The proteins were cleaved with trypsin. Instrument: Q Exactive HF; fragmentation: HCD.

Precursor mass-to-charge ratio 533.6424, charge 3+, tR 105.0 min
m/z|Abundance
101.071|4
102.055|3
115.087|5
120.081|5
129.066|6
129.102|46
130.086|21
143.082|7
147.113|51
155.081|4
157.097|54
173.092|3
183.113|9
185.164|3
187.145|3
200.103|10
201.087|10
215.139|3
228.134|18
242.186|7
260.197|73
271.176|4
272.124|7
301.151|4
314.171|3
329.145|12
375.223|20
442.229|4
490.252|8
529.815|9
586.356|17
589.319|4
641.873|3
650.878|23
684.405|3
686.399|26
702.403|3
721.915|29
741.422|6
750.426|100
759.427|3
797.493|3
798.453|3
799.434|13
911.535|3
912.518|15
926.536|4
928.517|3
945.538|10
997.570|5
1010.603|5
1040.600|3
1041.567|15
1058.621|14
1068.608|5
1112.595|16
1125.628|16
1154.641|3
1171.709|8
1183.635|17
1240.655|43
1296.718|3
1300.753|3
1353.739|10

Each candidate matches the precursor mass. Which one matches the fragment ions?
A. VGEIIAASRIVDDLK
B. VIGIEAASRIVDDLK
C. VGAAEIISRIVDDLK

Choice C, VGAAEIISRIVDDLK.

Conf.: secure
Assigned peaks:
m/z 101.07: GA-CO internal
m/z 102.06: immonium E
m/z 115.09: AA-CO internal
m/z 129.07: GA internal
m/z 129.10: a2
m/z 130.09: y1-NH3
m/z 143.08: AA internal
m/z 147.11: y1
m/z 157.10: b2
m/z 173.09: AE-CO internal
m/z 200.10: GAA internal
m/z 201.09: AE internal
m/z 228.13: b3
m/z 242.19: y2-H2O
m/z 260.20: y2
m/z 272.12: AAE internal
m/z 314.17: AEI internal
m/z 329.15: GAAE internal
m/z 375.22: y3
m/z 490.25: y4
m/z 529.82: y9++
m/z 586.36: y10++
m/z 589.32: y5
m/z 641.87: y11-H2O++
m/z 650.88: y11++
m/z 686.40: y12++
m/z 702.40: y6
m/z 721.92: y13++
m/z 741.42: b8
m/z 750.43: y14++
m/z 928.52: y8-NH3
m/z 945.54: y8
m/z 1010.60: b10
m/z 1058.62: y9
m/z 1171.71: y10
m/z 1300.75: y11